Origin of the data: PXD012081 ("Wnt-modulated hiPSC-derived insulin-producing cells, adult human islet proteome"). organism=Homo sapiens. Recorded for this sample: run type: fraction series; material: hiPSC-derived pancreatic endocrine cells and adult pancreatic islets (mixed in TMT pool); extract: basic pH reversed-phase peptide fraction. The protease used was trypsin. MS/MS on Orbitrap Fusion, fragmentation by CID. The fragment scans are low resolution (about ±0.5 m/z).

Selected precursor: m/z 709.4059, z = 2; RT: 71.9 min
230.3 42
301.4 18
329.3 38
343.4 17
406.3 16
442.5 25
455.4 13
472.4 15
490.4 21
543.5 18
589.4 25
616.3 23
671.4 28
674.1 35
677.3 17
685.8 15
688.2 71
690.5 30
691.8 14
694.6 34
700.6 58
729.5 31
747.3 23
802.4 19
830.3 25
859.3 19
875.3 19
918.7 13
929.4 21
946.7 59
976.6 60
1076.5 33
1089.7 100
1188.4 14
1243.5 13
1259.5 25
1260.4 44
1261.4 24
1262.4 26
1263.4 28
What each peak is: 472.4 = y4 | 616.3 = y6 | 747.3 = y7 | 976.6 = y9 | 1089.7 = y10 | 329.3 = b1 | 442.5 = b2 | 543.5 = b3 | 671.4 = b4 | 802.4 = b5 | 946.7 = b7 | 455.4 = y4-NH3 | 301.4 = a1 | 918.7 = a7 | 700.6 = parent-H2O^2+
First choice: (+229.16)-VLTQMGSPSIR (0.99)
Molecular formula: C58[13C]4H109N16[15N]O18S; Explained intensity: 44%; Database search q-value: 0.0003; From protein: Mothers against decapentaplegic homolog 3 (SMAD3, P84022)